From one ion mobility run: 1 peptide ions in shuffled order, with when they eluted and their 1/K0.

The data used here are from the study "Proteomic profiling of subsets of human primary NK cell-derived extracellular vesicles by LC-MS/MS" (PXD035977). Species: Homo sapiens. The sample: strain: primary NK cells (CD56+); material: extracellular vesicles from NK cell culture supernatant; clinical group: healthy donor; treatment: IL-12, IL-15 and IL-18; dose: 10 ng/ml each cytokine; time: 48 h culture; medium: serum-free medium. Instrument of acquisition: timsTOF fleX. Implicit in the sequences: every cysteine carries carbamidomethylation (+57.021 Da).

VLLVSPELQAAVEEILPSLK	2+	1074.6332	63.0	1.256